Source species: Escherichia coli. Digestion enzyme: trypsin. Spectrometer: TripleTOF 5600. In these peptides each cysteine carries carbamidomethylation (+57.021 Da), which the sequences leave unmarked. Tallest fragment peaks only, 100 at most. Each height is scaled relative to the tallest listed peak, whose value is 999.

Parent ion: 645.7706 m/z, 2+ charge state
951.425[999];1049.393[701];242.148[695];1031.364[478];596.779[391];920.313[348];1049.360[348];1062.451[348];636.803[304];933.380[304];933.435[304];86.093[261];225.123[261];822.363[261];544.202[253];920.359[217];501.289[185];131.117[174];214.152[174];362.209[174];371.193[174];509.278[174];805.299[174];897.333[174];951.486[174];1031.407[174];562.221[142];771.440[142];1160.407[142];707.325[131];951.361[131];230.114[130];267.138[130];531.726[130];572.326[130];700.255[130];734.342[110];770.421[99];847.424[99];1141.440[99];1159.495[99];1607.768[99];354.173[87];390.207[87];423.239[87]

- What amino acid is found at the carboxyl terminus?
  Lysine (K).

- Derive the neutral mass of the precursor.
  1289.527 Da; that is (m/z − 1.00728) times 2.

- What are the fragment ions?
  {"y3 +TNK": 362.209, "y4 +F": 509.278, "y6 +ES(ph)": 805.299, "y7 +D": 920.359, "y8 +E": 1049.393, "b2 +LQ": 242.148, "b3 +E": 371.193, "y6-H3PO4": 707.325, "y7-H3PO4": 822.363, "y8-H3PO4": 951.425, "y8-H2O": 1031.364, "y9-NH3": 1160.407, "b2-NH3": 225.123, "b3-NH3": 354.173, "a2": 214.152, "parent-H3PO4^2": 596.779}

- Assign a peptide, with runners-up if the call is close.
  LQEDES(ph)FTNK
Probability: 98%

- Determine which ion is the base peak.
  The ion y8-H3PO4 gives the peak at m/z 951.425; it corresponds to the last 8 residues (EDESFTNK), charge 1+ after loss of phosphoric acid.

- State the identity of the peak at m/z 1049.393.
  The ion y8 accounts for m/z 1049.393: the last 8 residues (EDESFTNK), charge 1+.

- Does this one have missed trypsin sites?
  None present.